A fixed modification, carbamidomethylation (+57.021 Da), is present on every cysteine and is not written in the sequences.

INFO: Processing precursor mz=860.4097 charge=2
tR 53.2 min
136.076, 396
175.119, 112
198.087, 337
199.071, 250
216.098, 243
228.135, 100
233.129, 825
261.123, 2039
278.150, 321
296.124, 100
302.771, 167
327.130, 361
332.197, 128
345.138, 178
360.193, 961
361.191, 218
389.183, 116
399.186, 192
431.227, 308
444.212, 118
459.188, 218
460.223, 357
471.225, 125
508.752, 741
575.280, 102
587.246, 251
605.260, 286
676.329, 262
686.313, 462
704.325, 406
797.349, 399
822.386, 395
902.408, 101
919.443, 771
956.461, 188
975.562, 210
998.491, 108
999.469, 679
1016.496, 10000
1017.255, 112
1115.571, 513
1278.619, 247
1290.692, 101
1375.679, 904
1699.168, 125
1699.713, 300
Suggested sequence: AGSEPYVPPPSYWNR
Reliability: near certain
Modifications: none
Monoisotopic mass: 1718.8053 Da
Precursor error: -0.2 ppm
Share of listed intensity explained: 85%
Bonds covered: 8 of 14
Residues whose order the peaks leave open: A1-S3, P10-N14
What each peak is:
175.119 → y1 +R
822.386 → y6
919.443 → y7 +P
460.223 → y7^2+
1016.496 → y8 +P
508.752 → y8^2+
1115.571 → y9 +V
1278.619 → y10 +Y
1375.679 → y11 +P
216.098 → b3 +AGS
345.138 → b4 +E
605.260 → b6 +PY
704.325 → b7 +V
902.408 → y7-NH3
998.491 → y8-H2O
999.469 → y8-NH3
198.087 → b3-H2O
327.130 → b4-H2O
587.246 → b6-H2O
686.313 → b7-H2O
676.329 → a7
233.129 → int PY-CO
261.123 → int PY
360.193 → int PYV
136.076 → Imm-Y

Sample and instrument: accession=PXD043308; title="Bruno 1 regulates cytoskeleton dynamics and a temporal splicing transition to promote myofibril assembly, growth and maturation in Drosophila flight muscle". The sample under study is from Drosophila melanogaster. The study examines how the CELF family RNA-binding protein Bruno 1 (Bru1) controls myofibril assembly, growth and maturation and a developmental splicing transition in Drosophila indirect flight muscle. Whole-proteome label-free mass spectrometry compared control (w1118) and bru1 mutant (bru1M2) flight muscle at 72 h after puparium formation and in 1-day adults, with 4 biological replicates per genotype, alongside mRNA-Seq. Sample details: material: flight muscle. Peptides were produced with trypsin as the protease. Instrument = Q Exactive HF; fragmentation = HCD.